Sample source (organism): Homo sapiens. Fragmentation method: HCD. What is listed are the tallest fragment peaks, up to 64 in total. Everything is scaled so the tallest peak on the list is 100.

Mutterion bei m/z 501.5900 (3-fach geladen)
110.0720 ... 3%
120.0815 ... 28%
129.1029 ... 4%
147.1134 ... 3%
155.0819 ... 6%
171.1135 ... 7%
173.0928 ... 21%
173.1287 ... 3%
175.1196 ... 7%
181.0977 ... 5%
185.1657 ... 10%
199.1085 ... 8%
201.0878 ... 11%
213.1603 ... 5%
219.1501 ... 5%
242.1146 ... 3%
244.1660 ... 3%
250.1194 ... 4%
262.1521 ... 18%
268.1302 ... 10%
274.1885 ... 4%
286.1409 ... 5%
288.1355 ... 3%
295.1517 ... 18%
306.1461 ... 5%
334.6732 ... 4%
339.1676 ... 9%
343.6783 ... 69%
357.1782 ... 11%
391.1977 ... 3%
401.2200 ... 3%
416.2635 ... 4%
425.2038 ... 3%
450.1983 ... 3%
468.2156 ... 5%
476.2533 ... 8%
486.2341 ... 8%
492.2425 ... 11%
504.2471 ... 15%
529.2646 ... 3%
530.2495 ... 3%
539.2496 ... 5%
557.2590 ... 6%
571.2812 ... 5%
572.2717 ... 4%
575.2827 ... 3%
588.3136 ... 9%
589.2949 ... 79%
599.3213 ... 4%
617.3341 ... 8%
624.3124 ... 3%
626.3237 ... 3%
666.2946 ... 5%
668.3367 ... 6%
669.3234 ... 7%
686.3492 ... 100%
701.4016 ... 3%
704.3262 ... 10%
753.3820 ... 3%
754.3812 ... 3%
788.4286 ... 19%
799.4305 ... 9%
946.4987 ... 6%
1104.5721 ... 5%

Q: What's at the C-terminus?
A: R = arginine.

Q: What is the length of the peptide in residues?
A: The peptide has 14 residues.

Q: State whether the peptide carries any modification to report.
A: No modification to report.

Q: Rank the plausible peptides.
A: AEPTSAFLPPTESR (0.99)

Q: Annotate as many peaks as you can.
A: {"120.0815": "imm(F)", "171.1135": "internal PT-CO", "173.0928": "a(2)", "175.1196": "y(1)", "181.0977": "internal PT-H2O", "199.1085": "internal PT", "201.0878": "b(2)", "262.1521": "y(2)", "268.1302": "internal PTS-H2O", "286.1409": "internal PTS", "288.1355": "internal SAF-H2O", "295.1517": "y(5)^2", "306.1461": "internal SAF", "334.6732": "y(6)-H2O^2", "343.6783": "y(6)^2", "357.1782": "internal PTSA", "391.1977": "y(3)", "425.2038": "internal PPTE", "468.2156": "b(5)-H2O", "492.2425": "y(4)", "504.2471": "internal PTSAF", "529.2646": "a(6)", "539.2496": "b(6)-H2O", "557.2590": "b(6)", "571.2812": "y(5)-H2O", "572.2717": "y(5)-NH3", "589.2949": "y(5)", "617.3341": "internal PTSAFL", "668.3367": "y(6)-H2O", "669.3234": "y(6)-NH3", "686.3492": "y(6)", "704.3262": "b(7)", "799.4305": "y(7)", "946.4987": "y(8)", "1104.5721": "y(10)"}

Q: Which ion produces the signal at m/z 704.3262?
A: Ion b(7) is the peak at m/z 704.3262: the first 7 residues (AEPTSAF), charge 1+.